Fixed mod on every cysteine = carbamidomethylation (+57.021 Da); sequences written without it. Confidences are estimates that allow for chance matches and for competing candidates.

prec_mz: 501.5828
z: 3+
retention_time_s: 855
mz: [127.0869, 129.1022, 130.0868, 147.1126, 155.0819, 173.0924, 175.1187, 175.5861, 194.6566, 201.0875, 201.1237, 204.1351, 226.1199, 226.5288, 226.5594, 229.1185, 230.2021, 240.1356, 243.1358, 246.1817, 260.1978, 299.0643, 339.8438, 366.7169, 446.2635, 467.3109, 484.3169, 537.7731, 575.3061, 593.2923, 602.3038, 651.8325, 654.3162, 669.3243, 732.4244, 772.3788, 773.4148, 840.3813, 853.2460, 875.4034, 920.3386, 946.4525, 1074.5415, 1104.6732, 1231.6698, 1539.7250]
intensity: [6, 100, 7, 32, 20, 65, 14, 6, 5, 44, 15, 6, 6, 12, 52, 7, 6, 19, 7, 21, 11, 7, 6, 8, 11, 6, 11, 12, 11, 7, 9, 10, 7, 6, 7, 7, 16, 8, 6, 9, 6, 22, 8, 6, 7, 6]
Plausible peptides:
1. AEVEKADNAEAEVK [very strong, 99%]
Modifications: none | Mass error: +0.4 ppm | Explained intensity: 58% | Cleavages seen: 9 of 13 | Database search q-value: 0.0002 | Protein: BRO domain-containing protein 1 (FOMPIDRAFT_1014869, S8EG37) | Location: 394-407 | Neutral mass: 1501.727 Da | Stretches of unproven order: A1-E2, D7-A9, A11-E12
Fragment assignments: {"y1-H2O": 129.1022, "y1-NH3": 130.0868, "y1": 147.1126, "a2": 173.0924, "b2": 201.0875, "internal-EV-CO": 201.1237, "internal-EV": 229.1185, "y2": 246.1817, "y4": 446.2635, "y10++": 537.7731, "y5": 575.3061, "y11-H2O++": 593.2923, "y11++": 602.3038, "y12++": 651.8325, "b8-NH3": 840.3813, "y8": 875.4034, "y9": 946.4525, "y10": 1074.5415}

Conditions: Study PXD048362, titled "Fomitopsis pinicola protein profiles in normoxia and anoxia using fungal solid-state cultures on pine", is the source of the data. The sample material stems from Fomitopsis pinicola. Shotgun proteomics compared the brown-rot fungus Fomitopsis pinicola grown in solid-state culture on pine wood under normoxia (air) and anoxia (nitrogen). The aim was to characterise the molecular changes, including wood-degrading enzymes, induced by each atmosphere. Enzyme used for proteolysis: trypsin. Spectrometer: Orbitrap Exploris 480.